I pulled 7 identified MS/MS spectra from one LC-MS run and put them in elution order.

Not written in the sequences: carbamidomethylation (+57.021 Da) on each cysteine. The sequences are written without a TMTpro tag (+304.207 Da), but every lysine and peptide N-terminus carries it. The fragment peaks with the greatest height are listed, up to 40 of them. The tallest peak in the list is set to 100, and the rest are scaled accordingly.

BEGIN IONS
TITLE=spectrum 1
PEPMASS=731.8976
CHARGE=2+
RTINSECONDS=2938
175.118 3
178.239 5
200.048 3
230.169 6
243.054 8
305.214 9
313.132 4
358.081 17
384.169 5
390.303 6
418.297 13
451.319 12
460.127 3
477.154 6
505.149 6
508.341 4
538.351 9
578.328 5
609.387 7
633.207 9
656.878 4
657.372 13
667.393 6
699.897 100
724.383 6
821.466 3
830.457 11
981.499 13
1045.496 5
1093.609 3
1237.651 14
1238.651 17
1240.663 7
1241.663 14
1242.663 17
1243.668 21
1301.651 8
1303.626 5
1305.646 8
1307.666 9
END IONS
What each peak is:
ion	m/z
tag ion	305.214
a1	390.303
b1	418.297
y1	451.319
y2	508.341
b2	578.328
y3	609.387
prec-CH4SO²⁺	699.897
y5-CH4SO	821.466
y6-CH4SO	981.499
y6	1045.496
Assignment: ICM(ox)ETGK (prob. 90%)
Formula: C49[13C]14H109N11[15N]4O19S2; Precursor mass error: -0.7 ppm; Explained intensity: 42%; Bond coverage: 5 of 6; Taxon: Homo sapiens

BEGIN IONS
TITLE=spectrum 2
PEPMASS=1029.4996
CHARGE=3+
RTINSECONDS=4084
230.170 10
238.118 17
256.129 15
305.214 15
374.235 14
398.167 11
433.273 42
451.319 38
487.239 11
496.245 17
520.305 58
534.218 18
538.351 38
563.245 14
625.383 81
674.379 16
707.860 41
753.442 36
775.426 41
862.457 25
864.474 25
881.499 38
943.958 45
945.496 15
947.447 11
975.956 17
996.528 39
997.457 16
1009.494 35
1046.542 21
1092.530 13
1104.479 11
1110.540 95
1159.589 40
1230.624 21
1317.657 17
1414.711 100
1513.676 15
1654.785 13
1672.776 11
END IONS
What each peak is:
ion	m/z
int PGT-H2O	238.118
int PGT	256.129
tag ion	305.214
b1	433.273
y1	451.319
b2	520.305
int PSAYD	534.218
y2	538.351
int PSSGSF	563.245
y3	625.383
b4	674.379
y10²⁺	707.860
y4	753.442
b5	775.426
b6	862.457
y5-NH3	864.474
y5	881.499
b7-CH4SO	945.496
y6	996.528
b7	1009.494
b8-CH4SO	1046.542
b8-H2O	1092.530
b8	1110.540
y7	1159.589
y8	1230.624
y9	1317.657
y10	1414.711
b14	1672.776
Assignment: QSPGTSM(ox)TPSSGSFPSAYDQQSSK (prob. 99%)
Formula: C118[13C]14H206N30[15N]4O48S; Precursor mass error: -0.8 ppm; Explained intensity: 83%; Bond coverage: 17 of 23; Taxon: Homo sapiens

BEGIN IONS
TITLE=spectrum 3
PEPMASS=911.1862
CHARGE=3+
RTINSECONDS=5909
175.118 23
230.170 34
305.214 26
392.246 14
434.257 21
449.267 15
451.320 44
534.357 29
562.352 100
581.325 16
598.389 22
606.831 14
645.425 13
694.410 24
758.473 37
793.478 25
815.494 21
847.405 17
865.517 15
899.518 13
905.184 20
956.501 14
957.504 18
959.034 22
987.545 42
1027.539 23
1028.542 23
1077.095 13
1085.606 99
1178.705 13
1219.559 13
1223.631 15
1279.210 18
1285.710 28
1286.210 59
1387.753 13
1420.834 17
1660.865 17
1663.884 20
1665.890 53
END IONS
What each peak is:
ion	m/z
y1	175.118
tag ion	305.214
b1	392.246
b2	449.267
a3	534.357
b3	562.352
b5	758.473
b6	815.494
prec-H2O³⁺	905.184
y14²⁺	959.034
y15²⁺	987.545
y17-NH3²⁺	1077.095
y17²⁺	1085.606
y7	1178.705
b19²⁺	1279.210
y9	1420.834
Assignment: SGLPVGPENGVELSKEELIR (prob. 90%)
Formula: C108[13C]14H205N27[15N]4O38; Precursor mass error: -1.7 ppm; Explained intensity: 48%; Bond coverage: 8 of 19; Taxon: Homo sapiens

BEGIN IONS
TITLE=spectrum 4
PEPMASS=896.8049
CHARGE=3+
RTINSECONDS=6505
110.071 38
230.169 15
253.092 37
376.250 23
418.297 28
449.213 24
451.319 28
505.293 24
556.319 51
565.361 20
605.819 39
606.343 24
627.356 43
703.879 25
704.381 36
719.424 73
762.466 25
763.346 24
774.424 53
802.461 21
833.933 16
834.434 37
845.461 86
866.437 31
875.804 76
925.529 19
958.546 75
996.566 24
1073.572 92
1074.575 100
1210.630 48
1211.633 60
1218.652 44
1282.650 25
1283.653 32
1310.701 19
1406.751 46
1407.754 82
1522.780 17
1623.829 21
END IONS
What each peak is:
ion	m/z
H immonium	110.071
int HD	253.092
b1	376.250
int DPVH	449.213
b2	505.293
y5	556.319
y11²⁺	605.819
b3	606.343
y6	627.356
y13²⁺	703.879
y13²⁺ iso1	704.381
b4	719.424
y7	774.424
b5-CH4SO	802.461
y8	845.461
y9	958.546
y10	1073.572
y10 iso1	1074.575
y11	1210.630
y11 iso1	1211.633
b9-CH4SO	1218.652
b9	1282.650
b9 iso1	1283.653
y13	1406.751
Assignment: AETLM(ox)TVTDPVHDIAFAPNLGR (prob. 99%)
Formula: C112[13C]7H191N29[15N]2O37S; Precursor mass error: +0.6 ppm; Explained intensity: 70%; Bond coverage: 12 of 21; Taxon: Homo sapiens

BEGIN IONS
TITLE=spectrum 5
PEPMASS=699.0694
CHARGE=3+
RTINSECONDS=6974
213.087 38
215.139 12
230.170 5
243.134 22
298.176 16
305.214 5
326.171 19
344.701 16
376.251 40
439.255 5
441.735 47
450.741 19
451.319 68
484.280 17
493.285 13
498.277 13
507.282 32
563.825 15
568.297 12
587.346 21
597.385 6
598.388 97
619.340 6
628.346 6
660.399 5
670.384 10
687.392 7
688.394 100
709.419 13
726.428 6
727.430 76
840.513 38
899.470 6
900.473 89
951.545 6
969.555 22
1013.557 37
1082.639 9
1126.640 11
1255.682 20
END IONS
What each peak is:
ion	m/z
int PD	213.087
int LE-CO	215.139
int LE	243.134
tag ion	305.214
int PDI	326.171
b1	376.251
int PDIL	439.255
y1	451.319
int PDILE	568.297
b3	587.346
y2	598.388
a4	660.399
b4-H2O	670.384
b4	688.394
y3-H2O	709.419
y3	727.430
y4	840.513
b6	900.473
y5-H2O	951.545
y5	969.555
b7	1013.557
y6	1082.639
b8	1126.640
b9	1255.682
Assignment: APNTPDILEIEFK (prob. 99%)
Formula: C84[13C]14H157N17[15N]4O28; Precursor mass error: +0.3 ppm; Explained intensity: 77%; Bond coverage: 10 of 12; Taxon: Homo sapiens

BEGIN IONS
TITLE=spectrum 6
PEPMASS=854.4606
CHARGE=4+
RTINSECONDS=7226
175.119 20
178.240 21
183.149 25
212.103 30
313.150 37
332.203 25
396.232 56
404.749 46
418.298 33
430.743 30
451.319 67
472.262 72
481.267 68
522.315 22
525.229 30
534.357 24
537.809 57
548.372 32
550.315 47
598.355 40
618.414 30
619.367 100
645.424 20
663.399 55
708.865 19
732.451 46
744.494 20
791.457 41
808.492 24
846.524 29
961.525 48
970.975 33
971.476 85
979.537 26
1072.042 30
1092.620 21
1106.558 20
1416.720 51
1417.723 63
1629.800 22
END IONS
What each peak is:
ion	m/z
y1	175.119
int PNT	313.150
y4	522.315
int PNTPD	525.229
b3	550.315
y5	619.367
b4	663.399
y13²⁺	708.865
y6	732.451
b5	791.457
b7-H2O	961.525
y18²⁺	970.975
b7	979.537
b8	1092.620
y13	1416.720
y13 iso1	1417.723
Assignment: GTSLQSTILGVIPNTPDPASDAQDLPPLHR (prob. 90%)
Formula: C143[13C]7H245N39[15N]2O49; Precursor mass error: +0.5 ppm; Explained intensity: 42%; Bond coverage: 11 of 29; Taxon: Homo sapiens

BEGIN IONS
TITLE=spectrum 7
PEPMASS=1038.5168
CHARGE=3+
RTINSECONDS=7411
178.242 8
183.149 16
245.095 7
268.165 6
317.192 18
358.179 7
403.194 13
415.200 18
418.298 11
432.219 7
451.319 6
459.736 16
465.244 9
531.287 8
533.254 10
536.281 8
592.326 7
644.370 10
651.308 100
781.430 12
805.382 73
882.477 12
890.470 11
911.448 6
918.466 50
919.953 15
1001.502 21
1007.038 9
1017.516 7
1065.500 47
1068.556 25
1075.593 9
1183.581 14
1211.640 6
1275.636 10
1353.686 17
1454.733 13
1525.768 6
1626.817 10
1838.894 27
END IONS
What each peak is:
ion	m/z
int M(ox)P	245.095
int PGL	268.165
y3	317.192
int LM(ox)P	358.179
int LDW	415.200
y4	432.219
b1	465.244
y5	531.287
b2	536.281
y6	644.370
b3	651.308
y7	781.430
b5	805.382
y8	882.477
a6	890.470
y17-NH3²⁺	911.448
b6	918.466
y17²⁺	919.953
b7-CH4SO	1001.502
b7	1065.500
y9	1068.556
y10	1183.581
b9-CH4SO	1211.640
b9	1275.636
y12	1353.686
y13	1454.733
y14	1525.768
y15	1626.817
y17	1838.894
Assignment: CADPGLM(ox)PLPDTATGLDWTHLVDAAR (prob. 99%)
Formula: C129[13C]7H214N34[15N]2O43S2; Precursor mass error: +0.1 ppm; Explained intensity: 84%; Bond coverage: 19 of 25; Taxon: Homo sapiens

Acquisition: This one is from Homo sapiens. Sample details: strain: GSC456; material: glioblastoma stem cells; health: glioblastoma; fraction: 04. Proteolysis was carried out with trypsin. The spectra come from Orbitrap Fusion Lumos, and fragmentation was by HCD.